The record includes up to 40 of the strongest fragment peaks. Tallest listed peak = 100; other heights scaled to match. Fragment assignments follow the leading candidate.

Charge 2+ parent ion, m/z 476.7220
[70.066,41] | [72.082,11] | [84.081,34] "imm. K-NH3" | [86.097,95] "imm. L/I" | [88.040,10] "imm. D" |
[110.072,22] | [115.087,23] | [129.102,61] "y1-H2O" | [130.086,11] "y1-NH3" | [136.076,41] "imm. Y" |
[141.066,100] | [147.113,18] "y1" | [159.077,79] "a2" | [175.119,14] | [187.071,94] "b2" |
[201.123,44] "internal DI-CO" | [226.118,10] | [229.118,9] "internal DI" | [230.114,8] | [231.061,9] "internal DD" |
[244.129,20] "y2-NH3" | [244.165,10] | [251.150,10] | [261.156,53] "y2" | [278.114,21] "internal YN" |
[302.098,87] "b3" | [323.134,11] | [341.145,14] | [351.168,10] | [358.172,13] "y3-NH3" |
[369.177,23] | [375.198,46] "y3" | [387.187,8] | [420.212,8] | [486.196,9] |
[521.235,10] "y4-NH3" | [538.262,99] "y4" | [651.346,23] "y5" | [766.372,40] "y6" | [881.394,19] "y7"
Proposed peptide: ADDIYNNK, probability 99%
Molecular formula: C40H61N11O16 | Monoisotopic mass: 951.4298 Da | Error: -0.3 ppm | Backbone bonds with an ion: 7 of 7 | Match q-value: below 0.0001 | Precursor neutral mass: 951.429 Da

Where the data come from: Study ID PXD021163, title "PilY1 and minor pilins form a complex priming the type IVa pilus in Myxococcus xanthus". Sample: Myxococcus xanthus DK 1622. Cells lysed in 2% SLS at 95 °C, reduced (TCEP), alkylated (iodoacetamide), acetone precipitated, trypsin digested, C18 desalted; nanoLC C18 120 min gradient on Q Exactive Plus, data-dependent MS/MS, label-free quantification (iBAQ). Digest: trypsin.